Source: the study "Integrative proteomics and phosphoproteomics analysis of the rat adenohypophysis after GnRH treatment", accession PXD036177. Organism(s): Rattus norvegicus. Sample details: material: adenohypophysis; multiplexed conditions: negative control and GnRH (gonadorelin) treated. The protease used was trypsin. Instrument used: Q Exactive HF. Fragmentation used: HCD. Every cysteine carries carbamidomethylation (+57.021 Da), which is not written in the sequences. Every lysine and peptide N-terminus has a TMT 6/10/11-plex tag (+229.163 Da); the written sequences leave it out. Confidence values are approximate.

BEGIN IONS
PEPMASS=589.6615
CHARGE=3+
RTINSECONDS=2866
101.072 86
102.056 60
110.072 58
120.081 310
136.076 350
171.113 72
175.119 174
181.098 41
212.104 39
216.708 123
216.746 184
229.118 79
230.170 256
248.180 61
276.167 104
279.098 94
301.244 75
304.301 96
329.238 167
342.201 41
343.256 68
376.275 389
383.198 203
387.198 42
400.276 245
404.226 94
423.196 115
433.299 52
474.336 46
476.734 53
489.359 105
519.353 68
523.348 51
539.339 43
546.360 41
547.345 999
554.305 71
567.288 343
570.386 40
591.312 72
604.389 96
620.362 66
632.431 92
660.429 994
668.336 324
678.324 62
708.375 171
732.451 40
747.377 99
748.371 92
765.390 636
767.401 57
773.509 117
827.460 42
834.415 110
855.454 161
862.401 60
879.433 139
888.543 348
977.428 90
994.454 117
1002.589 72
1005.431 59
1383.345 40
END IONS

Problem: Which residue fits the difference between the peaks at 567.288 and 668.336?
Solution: The difference is 101.048, which corresponds to threonine (T), residue mass 101.048.

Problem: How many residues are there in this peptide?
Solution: 13 residues.

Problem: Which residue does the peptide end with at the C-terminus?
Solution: That is arginine (R).

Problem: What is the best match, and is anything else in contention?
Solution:
- VAFLLDNPTYQTR [confident]

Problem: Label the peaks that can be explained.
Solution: b3 at 547.345; b4 at 660.429; y6 at 765.390; immonium Y at 136.076; b6 at 888.543; y4 at 567.288; y5 at 668.336; immonium F at 120.081; intact tag at 230.170; b2 at 400.276; y6^2 at 383.198; y1 at 175.119; b1 at 329.238; y7 at 879.433; y8 at 994.454; b5 at 773.509; y2 at 276.167; y6-H2O at 747.377; y3 at 404.226; a4 at 632.431; y8-NH3 at 977.428; immonium Q at 101.072; int. LD at 229.118; a1 at 301.244; b7 at 1002.589; a3 at 519.353; y7-NH3 at 862.401; y3-NH3 at 387.198; int. LLD at 342.201; int. NP at 212.104

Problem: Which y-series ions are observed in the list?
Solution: y1, y2, y3, y4, y5, y6, y7 and y8.

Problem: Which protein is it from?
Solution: Intraflagellar transport protein 70B (Ift70b, B2RYD6), residues 101 to 113; the same sequence is also encoded elsewhere (other genes: 2).

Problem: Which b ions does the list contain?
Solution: b1, b2, b3, b4, b5, b6 and b7.

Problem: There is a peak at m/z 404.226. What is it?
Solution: The signal at m/z 404.226 is annotated y3: the last 3 residues (QTR), charge 1+.